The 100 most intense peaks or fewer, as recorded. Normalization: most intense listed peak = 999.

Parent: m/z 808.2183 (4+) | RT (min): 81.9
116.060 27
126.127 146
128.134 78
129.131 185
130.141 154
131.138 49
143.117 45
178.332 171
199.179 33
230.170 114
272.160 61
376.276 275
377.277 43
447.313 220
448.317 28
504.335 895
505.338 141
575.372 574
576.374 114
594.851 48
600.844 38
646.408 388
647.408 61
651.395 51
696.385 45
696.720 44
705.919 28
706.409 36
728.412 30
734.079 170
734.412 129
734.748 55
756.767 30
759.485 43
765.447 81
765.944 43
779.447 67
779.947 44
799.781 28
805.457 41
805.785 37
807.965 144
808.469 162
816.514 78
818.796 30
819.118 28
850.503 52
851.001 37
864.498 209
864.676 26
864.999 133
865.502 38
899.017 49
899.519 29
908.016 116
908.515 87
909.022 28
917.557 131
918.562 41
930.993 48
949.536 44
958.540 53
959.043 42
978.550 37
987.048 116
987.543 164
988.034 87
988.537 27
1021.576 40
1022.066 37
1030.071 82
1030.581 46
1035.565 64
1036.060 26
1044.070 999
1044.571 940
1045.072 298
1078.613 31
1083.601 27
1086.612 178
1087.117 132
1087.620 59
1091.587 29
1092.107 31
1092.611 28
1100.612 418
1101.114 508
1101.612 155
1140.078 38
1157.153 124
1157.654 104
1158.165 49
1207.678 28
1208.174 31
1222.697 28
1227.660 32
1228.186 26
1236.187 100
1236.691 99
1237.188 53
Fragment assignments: 126.127 [reporter ion] | 128.134 [reporter ion] | 129.131 [reporter ion] | 130.141 [reporter ion] | 131.138 [reporter ion] | 199.179 [a2] | 230.170 [intact tag] | 272.160 [internal-ITG] | 376.276 [y1] | 377.277 [y1 M+1] | 447.313 [y2] | 448.317 [y2 M+1] | 504.335 [y3] | 505.338 [y3 M+1] | 575.372 [y4] | 576.374 [y4 M+1] | 600.844 [b8^2] | 646.408 [y5] | 647.408 [y5 M+1] | 696.385 [b17^3] | 696.720 [b17^3 M+1] | 705.919 [b10^2] | 734.079 [b18^3] | 734.412 [b18^3 M+1] | 734.748 [b18^3 M+2] | 779.447 [b11^2] | 779.947 [y26^4] | 805.457 [b20^3] | 805.785 [b20^3 M+1] | 816.514 [y7] | 864.498 [b13^2] | 864.999 [b13^2 M+1] | 865.502 [b13^2 M+2] | 899.017 [b14-H2O^2] | 899.519 [b14-H2O^2 M+1] | 908.016 [b14^2] | 908.515 [b14^2 M+1] | 909.022 [b14^2 M+2] | 917.557 [y8] | 918.562 [y8 M+1] | 949.536 [b15-H2O^2] | 958.540 [b15^2] | 959.043 [b15^2 M+1] | 987.048 [b16^2] | 987.543 [b16^2 M+1] | 1035.565 [b17-NH3^2] | 1036.060 [b17-NH3^2 M+1] | 1044.070 [b17^2] | 1044.571 [b17^2 M+1] | 1045.072 [b17^2 M+2] | 1092.107 [b18-NH3^2] | 1092.611 [b18-NH3^2 M+1] | 1100.612 [b18^2] | 1101.114 [b18^2 M+1] | 1101.612 [b18^2 M+2] | 1157.153 [b19^2] | 1157.654 [b19^2 M+1] | 1158.165 [b19^2 M+2] | 1207.678 [b20^2] | 1208.174 [b20^2 M+1] | 1236.187 [b21^2] | 1236.691 [b21^2 M+1] | 1237.188 [b21^2 M+2]
Suggested sequence: ILESDRK(+229.16)EPLFGISTGNLITGLAAGAK(+229.16), 99%
Modifications: a TMT 6/10/11-plex tag on K7 and a TMT 6/10/11-plex tag on K27 | Elemental formula: C139[13C]8H247N35[15N]2O43 | Intensity explained: 82% | Backbone bonds with an ion: 18 of 26 | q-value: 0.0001 | Protein: Carbamoyl-phosphate synthase [ammonia], mitochondrial (CPS1, P31327)

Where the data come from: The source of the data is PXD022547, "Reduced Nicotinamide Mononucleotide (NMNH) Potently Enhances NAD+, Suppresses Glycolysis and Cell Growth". Sample source (organism): Homo sapiens. Experimental condition: material: cultured cells. Enzyme used for proteolysis: trypsin. The mass spectrometer used was Orbitrap Fusion Lumos, with HCD as the fragmentation method.